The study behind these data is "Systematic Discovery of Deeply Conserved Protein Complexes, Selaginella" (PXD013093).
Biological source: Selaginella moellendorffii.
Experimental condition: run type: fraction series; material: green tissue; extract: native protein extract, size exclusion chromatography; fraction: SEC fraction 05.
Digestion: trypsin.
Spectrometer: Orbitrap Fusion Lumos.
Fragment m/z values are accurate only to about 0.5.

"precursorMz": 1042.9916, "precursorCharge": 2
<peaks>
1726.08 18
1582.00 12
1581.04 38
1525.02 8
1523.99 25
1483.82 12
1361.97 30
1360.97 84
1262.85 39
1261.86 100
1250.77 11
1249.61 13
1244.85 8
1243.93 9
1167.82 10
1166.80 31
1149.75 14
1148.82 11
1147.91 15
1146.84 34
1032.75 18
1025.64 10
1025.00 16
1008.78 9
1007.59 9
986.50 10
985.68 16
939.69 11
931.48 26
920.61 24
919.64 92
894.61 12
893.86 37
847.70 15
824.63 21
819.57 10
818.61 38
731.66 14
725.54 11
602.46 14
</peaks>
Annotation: 602.46 = y6, 725.54 = b6, 731.66 = y7, 818.61 = y8, 819.57 = y8 isotope, 824.63 = b7, 847.70 = y16^2, 919.64 = y9, 920.61 = y9 isotope, 939.69 = b8, 1032.75 = y10, 1146.84 = y11, 1147.91 = y11 isotope, 1149.75 = b10-17, 1166.80 = b10, 1167.82 = b10 isotope, 1243.93 = y12-18, 1261.86 = y12, 1262.85 = y12 isotope, 1360.97 = y13, 1361.97 = y13 isotope, 1483.82 = b13, 1523.99 = y14, 1525.02 = y14 isotope, 1581.04 = y15, 1582.00 = y15 isotope, 1726.08 = b15
Proposed peptides:
  FDELGYVDNITSEEIGGAR, probability 99%
Modifications: none
Molecular formula: C90H137N23O34
Theoretical neutral mass: 2083.9698 Da
Explained intensity: 80%